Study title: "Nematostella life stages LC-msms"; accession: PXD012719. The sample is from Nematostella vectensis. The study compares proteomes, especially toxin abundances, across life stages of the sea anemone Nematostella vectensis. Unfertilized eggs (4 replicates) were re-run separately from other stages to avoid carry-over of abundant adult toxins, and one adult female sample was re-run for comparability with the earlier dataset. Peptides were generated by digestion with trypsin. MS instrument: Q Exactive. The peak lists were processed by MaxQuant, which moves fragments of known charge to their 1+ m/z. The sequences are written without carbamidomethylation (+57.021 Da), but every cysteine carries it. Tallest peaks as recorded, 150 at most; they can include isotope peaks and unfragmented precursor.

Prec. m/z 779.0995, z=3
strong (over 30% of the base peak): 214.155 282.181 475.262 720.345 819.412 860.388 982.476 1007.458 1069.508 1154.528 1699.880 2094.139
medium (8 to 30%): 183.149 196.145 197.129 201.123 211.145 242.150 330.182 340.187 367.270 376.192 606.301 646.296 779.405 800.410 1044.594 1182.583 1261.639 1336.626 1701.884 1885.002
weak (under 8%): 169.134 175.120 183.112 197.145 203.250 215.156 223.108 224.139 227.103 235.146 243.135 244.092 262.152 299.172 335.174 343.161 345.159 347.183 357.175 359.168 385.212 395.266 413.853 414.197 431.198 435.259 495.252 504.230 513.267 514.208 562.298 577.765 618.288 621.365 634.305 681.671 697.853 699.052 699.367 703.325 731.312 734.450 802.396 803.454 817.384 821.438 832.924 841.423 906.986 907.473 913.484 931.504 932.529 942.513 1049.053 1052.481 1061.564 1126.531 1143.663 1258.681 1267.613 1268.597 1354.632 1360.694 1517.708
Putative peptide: QIPLALPELVSNFITHNLGMK
Confidence: 0.99
Calculated mass: 2334.2770 Da; Error: -0.1 ppm; Intensity explained: 28%; Observed mass: 2334.277 Da; Residues whose order the peaks leave open: Q1-I2, P3-L4, P7-L9, S11-F13, N17-L18, G19-K21
Fragment matches: 214.155 -> a2; 215.156 -> a2 M+1; 224.139 -> b2-H2O; 242.150 -> b2; 282.181 -> internal PLA; 335.174 -> y3; 340.187 -> internal LPE; 395.266 -> internal IPLA; 435.259 -> b4-NH3; 562.298 -> y5; 699.367 -> y6; 800.410 -> y7; 841.423 -> y15-H2O 2+; 906.986 -> y16 2+; 913.484 -> y8; 942.513 -> y17 2+; 1143.663 -> b11-H2O; 1258.681 -> b12-NH3; 1261.639 -> y11; 1360.694 -> y12; 1699.880 -> y15; 2094.139 -> y19